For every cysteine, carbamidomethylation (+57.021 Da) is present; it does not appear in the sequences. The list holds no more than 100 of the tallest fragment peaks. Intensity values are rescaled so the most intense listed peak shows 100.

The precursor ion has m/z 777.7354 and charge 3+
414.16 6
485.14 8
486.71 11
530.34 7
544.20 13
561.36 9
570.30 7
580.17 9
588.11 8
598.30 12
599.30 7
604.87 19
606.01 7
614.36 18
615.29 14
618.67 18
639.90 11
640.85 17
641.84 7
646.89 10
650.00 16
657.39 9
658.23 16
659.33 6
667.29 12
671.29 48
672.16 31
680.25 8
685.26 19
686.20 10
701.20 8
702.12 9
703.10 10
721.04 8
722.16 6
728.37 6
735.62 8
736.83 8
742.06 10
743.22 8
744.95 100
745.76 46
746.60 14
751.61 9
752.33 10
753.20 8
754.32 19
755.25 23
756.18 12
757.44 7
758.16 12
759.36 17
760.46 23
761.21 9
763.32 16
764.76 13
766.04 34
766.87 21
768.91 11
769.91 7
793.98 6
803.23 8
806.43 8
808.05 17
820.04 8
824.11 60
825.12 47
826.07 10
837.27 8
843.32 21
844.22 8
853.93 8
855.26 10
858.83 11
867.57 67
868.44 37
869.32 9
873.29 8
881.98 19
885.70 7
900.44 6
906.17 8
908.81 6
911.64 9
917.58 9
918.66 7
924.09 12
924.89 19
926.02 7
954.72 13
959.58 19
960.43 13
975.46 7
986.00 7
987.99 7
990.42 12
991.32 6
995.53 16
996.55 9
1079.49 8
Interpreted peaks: y5 = 561.36; y6 +P = 658.23; y12++ = 614.36; y13++ +N = 671.29; y14++ +F = 744.95; y16++ +SA = 824.11; y17++ +S = 867.57; y18++ +L = 924.09; y19++ +A = 959.58; b5 = 414.16; b6 +A = 485.14; b7 +L = 598.30; b8 +S = 685.26; b10 +SA = 843.32; b11 +F = 990.42; b9-H2O or y23+++ = 754.32; y6 iso1 = 659.33; b8 iso1 = 686.20; b10 iso1 = 844.22; b11 iso1 = 991.32
Proposed peptides:
* ASALAALSSAFNPASGEKPTSPTR	99%
Precursor mass error: -1.0 ppm | Intensity explained: 33% | Bond coverage: 9 of 23 | Stretches of unproven order: A1-A5, S9-A10, P13-K18, T20-R24

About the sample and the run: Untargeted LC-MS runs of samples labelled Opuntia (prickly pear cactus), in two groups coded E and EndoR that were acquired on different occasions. For digestion, trypsin was used. These are CID spectra. Fragment m/z values are accurate only to about 0.5.